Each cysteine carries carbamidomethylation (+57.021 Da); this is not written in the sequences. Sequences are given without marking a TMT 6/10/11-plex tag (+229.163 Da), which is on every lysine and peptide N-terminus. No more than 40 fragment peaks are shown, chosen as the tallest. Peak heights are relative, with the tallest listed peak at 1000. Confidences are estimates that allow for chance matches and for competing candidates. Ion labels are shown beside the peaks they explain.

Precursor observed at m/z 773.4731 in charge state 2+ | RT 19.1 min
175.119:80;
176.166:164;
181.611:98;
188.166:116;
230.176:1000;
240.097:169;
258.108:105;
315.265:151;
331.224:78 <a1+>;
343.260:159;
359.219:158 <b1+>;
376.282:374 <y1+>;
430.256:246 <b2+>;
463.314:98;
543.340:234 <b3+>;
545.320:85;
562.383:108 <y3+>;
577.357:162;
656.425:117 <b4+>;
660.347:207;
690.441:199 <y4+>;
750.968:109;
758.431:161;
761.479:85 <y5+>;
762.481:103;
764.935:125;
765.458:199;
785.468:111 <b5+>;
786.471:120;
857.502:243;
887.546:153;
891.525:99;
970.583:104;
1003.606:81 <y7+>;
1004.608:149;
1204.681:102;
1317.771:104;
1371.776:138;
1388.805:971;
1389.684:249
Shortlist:
1. EAILEAQSVK [0.99]
Mods: only the fixed ones
Theoretical neutral mass: 1544.9180 Da
Cleavages seen: 8 of 9
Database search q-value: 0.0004
Protein match: Transketolase 2 (tktB, P33570)
Residues whose order the peaks leave open: S8-V9

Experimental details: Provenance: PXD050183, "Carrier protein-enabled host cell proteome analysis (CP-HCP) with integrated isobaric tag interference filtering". In terms of species, the sample is from Escherichia coli. Proteins were subjected to digestion with trypsin. How were the spectra acquired? On Orbitrap Fusion, using HCD.